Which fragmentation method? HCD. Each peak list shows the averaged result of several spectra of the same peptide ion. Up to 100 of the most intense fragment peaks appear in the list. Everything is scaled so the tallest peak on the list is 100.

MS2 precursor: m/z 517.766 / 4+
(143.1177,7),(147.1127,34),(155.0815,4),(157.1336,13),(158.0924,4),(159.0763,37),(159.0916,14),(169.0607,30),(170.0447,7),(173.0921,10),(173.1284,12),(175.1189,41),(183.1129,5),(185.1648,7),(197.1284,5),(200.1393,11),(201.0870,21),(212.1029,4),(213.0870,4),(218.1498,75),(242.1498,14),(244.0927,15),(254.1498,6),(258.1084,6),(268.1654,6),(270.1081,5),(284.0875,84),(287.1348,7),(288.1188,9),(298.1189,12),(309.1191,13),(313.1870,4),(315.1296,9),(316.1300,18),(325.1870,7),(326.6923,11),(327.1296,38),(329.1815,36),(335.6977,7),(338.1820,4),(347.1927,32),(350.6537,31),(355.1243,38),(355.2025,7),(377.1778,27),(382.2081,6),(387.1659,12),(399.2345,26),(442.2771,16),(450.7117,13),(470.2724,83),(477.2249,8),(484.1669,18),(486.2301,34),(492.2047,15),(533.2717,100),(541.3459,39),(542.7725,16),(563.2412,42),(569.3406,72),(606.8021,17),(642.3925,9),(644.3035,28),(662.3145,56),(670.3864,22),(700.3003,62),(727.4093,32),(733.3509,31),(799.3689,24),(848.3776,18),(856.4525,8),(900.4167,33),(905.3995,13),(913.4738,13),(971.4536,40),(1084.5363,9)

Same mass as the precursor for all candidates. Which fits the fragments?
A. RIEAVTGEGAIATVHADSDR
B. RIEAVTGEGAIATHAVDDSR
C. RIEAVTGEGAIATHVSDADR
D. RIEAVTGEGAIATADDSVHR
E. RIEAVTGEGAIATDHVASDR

Option A, RIEAVTGEGAIATVHADSDR.

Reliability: 99%
Marked peaks:
- 155.08: AT-H2O internal
- 158.09: y1-NH3
- 159.08: TG internal
- 173.09: AT internal
- 175.12: y1
- 201.09: EA internal
- 242.15: GAI internal
- 244.09: GEG internal
- 258.11: EGA internal
- 270.11: TGE-H2O internal
- 288.12: TGE internal
- 313.19: GAIA internal
- 315.13: GEGA internal
- 326.69: b6-H2O 2+
- 329.18: AVTG internal
- 335.70: b6 2+
- 338.18: TVH internal
- 350.65: y6 2+
- 355.20: b7-H2O 2+
- 377.18: y3
- 382.21: b3-NH3
- 399.23: b3
- 442.28: a4
- 450.71: y8 2+
- 470.27: b4
- 477.22: y9-H2O 2+
- 486.23: y9 2+
- 492.20: y4
- 541.35: a5
- 542.77: y10 2+
- 563.24: y5
- 569.34: b5
- 606.80: y12 2+
- 642.39: a6
- 662.31: y13-H2O 2+
- 670.39: b6
- 700.30: y6
- 727.41: b7
- 799.37: y7
- 856.45: b8
- 900.42: y8
- 913.47: b9
- 971.45: y9
- 1084.54: y10